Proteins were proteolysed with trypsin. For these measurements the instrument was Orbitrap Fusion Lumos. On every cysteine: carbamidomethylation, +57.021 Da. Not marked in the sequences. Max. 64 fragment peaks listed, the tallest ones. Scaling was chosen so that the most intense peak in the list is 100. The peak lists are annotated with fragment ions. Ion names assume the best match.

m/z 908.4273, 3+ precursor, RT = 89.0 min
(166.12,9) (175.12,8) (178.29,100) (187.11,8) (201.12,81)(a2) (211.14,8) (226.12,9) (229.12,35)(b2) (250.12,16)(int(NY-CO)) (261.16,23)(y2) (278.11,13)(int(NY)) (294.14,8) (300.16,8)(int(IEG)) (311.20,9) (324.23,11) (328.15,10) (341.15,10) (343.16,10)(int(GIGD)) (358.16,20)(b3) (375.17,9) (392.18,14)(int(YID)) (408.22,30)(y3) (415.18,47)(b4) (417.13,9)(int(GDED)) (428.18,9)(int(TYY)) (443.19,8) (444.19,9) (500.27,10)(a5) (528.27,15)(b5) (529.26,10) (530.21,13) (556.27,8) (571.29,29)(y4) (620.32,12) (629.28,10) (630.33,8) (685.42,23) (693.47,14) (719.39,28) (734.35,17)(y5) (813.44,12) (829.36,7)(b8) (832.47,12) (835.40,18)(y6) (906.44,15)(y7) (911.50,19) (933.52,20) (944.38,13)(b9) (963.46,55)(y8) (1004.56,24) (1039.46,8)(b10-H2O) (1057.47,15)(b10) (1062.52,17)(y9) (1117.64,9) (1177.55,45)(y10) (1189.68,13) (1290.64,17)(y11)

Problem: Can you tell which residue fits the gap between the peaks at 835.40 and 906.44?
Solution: It works out to 71.04, which fits alanine (A) (residue mass 71.04).

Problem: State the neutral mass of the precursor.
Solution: 2722.260 Da, the result of (m/z minus 1.00728) times 3.

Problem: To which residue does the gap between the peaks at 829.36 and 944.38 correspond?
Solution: The peaks are 115.02 apart, matching aspartate (D) with residue mass 115.03.

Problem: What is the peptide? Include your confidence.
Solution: DIEGIGDEDLVNYIDVGATYYFNK (99%)